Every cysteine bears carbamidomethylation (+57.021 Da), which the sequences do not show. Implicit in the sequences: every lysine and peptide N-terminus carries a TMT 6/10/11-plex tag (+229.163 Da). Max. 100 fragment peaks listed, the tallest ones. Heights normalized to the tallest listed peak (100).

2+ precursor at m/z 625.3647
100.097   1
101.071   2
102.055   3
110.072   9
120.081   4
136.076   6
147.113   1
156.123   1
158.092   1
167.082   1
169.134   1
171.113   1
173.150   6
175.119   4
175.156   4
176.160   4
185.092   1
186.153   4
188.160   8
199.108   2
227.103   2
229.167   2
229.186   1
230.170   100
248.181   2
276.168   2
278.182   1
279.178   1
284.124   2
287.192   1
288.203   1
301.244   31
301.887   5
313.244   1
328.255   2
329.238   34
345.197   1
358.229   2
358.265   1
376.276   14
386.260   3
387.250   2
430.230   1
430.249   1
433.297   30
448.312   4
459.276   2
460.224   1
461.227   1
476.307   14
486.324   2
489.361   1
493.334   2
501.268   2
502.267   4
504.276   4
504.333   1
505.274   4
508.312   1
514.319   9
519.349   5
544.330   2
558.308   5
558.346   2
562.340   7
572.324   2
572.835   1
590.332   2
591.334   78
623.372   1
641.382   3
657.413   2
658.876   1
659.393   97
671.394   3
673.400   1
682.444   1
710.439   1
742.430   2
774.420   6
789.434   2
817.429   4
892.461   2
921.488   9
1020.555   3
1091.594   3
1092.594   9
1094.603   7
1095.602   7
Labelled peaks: 230.17 -> tag ion | 659.39 -> y4 | 591.33 -> b3 | 329.24 -> b1 | 301.24 -> a1 | 433.30 -> y2 | 476.31 -> b2 | 376.28 -> y1 | 921.49 -> y6 | 562.34 -> y3 | 774.42 -> y5 | 120.08 -> imm. F | 448.31 -> a2 | 817.43 -> b5 | 641.38 -> y4-H2O | 102.06 -> imm. E | 199.11 -> int(PE-CO) | 227.10 -> int(PE) | 284.12 -> int(PEG) | 789.43 -> a5 | 544.33 -> y3-H2O | 358.27 -> y1-H2O
Ranking:
1. VFDPEGK | high, 99%
Calculated mass: 1248.7120 Da; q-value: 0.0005; From protein: Myosin regulatory light chain 2, ventricular/cardiac muscle isoform (Myl2, P51667); Residues: 105-111; Precursor neutral mass: 1248.715 Da

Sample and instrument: The analysed material came from Mus musculus. Experimental condition: material: heart; mixed conditions: sexes and strains or genotypes in one TMT set; fraction: 3. Cleaved with trypsin. The measurements used Q Exactive HF as the mass spectrometer and HCD for fragmentation.